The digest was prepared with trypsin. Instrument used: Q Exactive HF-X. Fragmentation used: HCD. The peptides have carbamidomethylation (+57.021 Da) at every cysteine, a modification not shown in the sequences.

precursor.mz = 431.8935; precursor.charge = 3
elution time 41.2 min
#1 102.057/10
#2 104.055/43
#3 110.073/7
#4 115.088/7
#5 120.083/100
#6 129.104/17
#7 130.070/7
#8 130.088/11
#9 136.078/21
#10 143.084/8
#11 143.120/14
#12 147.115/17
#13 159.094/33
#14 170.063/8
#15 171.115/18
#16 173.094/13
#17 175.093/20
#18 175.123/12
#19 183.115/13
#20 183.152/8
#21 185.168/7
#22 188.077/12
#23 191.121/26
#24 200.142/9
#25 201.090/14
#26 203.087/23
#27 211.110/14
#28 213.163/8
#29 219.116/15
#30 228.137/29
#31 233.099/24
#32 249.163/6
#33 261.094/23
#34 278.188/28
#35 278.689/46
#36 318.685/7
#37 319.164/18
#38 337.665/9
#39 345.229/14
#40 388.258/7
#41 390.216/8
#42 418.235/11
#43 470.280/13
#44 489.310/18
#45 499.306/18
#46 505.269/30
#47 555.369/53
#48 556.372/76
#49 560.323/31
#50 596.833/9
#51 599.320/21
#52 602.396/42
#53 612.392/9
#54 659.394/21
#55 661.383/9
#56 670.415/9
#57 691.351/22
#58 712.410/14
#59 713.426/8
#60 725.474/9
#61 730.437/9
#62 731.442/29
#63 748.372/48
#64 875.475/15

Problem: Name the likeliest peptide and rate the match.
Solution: FAAEYLESHVK
Assignment confidence: 99%

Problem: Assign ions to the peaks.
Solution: Imm-E = 102.057 | Imm-H = 110.073 | Imm-F = 120.083 | y1-H2O = 129.104 | y1-NH3 = 130.088 | Imm-Y = 136.078 | y1 = 147.115 | a2 = 191.121 | b2 = 219.116 | y4 = 470.280 | y5 = 599.320 | y6 = 712.410 | y7 = 875.475
Probably mixed in: LGWSVGDK (2+, m/z 431.23): b2 = 171.115 | y3 = 319.164 | y4 = 418.235 | y5 = 505.269 | y6 = 691.351 | y7 = 748.372